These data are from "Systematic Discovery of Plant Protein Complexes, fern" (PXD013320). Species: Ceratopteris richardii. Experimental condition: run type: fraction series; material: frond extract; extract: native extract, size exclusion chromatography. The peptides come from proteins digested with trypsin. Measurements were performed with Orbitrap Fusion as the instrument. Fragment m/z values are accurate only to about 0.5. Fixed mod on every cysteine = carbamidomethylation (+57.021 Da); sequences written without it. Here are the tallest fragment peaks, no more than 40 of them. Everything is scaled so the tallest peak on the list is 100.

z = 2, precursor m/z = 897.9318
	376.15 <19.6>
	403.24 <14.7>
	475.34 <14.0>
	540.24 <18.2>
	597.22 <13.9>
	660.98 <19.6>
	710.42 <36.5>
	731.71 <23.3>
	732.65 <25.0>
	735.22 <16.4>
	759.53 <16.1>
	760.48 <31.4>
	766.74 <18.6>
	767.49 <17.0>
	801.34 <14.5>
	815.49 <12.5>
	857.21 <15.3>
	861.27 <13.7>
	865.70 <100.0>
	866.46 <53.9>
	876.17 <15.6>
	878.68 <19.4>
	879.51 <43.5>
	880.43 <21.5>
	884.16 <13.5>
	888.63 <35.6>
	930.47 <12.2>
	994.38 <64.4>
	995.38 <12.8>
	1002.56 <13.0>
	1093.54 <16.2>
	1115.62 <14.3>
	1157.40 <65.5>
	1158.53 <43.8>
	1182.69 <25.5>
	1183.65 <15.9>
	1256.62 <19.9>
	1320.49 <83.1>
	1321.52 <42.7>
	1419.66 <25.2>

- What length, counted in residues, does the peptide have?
  It contains 14 residues.

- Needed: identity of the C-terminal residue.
  Residue: arginine (R).

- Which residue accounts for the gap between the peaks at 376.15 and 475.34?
  Between the peaks lies a gap of 99.19, matching valine (V), for which the residue mass is 99.07.

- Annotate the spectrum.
  403.24 is y3; 540.24 is y4; 597.22 is y5; 760.48 is y6; 994.38 is y8; 1157.40 is y9; 1320.49 is y10; 660.98 is y10++; 1419.66 is y11; 710.42 is y11++; 766.74 is y12++; 376.15 is b3; 475.34 is b4; 801.34 is b6; 888.63 is parent-H2O++; 995.38 is y8 isotope; 1158.53 is y9 isotope; 1321.52 is y10 isotope

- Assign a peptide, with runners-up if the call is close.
  VYIVYYSM(ox)YGHVER
Confidence: 99%

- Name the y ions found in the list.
  y3, y4, y5, y6, y8, y9, y10, y11 and y12.

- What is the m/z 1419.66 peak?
  mz=1419.66; ion=y11; description=the last 11 residues (VYYSMYGHVER), charge 1+